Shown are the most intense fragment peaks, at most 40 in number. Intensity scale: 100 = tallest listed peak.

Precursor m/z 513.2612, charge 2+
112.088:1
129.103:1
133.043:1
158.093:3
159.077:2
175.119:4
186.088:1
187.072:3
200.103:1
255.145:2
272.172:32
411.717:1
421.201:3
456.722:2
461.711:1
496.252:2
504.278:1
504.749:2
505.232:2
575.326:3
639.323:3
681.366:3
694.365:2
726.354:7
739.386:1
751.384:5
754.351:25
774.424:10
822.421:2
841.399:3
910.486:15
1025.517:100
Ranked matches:
- DAAGPRGEPR (90%)
Modified residues: none
Molecular formula: C41H68N16O15
Calculated mass: 1024.5050 Da
Share of listed intensity explained: 84%
Bond coverage: 4 of 9
Protein's organism: Homo sapiens
Precursor neutral mass: 1024.508 Da
Peak identities: 112.088 -> imm(R-NH3), 158.093 -> y1-NH3, 159.077 -> a2, 175.119 -> y1, 187.072 -> b2, 200.103 -> AAG internal, 255.145 -> y2-NH3, 272.172 -> y2, 411.717 -> y8-NH3++, 504.749 -> parent-NH3++, 694.365 -> y6-NH3, 726.354 -> a8, 751.384 -> y7-NH3, 754.351 -> b8, 822.421 -> y8-NH3, 910.486 -> y9, 1025.517 -> parent

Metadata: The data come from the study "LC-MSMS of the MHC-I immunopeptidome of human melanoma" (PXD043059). Biological source: Homo sapiens. The sample: extract: MHC class I immunoprecipitated peptides. The peptides went into the measurement without being digested by a protease. MS used: orbitrap.